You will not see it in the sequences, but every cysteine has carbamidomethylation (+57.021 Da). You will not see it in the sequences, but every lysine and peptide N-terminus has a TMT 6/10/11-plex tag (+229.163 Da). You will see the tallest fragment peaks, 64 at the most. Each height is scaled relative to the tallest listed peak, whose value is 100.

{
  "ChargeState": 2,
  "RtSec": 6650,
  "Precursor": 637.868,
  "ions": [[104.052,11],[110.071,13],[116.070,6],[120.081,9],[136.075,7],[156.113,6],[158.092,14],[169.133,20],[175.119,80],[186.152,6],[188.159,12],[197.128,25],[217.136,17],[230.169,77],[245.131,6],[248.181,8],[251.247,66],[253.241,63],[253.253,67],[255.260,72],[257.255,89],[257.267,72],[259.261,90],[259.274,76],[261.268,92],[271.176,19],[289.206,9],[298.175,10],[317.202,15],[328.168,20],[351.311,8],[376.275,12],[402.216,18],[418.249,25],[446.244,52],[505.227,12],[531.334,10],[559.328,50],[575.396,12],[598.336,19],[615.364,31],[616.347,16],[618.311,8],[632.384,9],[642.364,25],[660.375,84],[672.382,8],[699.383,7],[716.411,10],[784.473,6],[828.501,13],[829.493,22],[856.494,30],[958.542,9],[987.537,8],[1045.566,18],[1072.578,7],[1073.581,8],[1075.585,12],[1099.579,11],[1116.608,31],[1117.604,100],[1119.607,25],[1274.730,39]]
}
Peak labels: 175.12 = y1 | 615.36 = y5 | 716.41 = y6 | 829.49 = y7 | 958.54 = y8 | 317.20 = b1 | 446.24 = b2 | 559.33 = b3 | 660.38 = b4 | 856.49 = b6 | 987.54 = b7 | 158.09 = y1-NH3 | 271.18 = y2-NH3 | 402.22 = y3-NH3 | 598.34 = y5-NH3 | 699.38 = y6-NH3 | 642.36 = b4-H2O | 289.21 = a1 | 418.25 = a2 | 531.33 = a3 | 632.38 = a4 | 828.50 = a6 | 1274.73 = p | 298.18 = TPV internal | 328.17 = PVM internal | 104.05 = immonium M | 230.17 = intact tag
Match: SEITPVMLR (confident)
Monoisotopic mass: 1273.7267 Da | Explained intensity: 39% | Backbone bonds with an ion: 7 of 8 | Protein: CD109 antigen (MGAL_10B009140, A0A8B6GYA0) | Location: 297-305

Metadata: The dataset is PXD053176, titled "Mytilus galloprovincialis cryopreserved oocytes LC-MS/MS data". Species of origin: Mytilus galloprovincialis. Conditions of this sample: material: oocytes; multiplexed conditions: seawater control, DMSO 1.5 M, ethylene glycol 1.5 M, each cryoprotectant with flash freezing or monitored slow freezing; fraction: 5. Digest: trypsin. Spectrometer: LTQ Orbitrap Elite.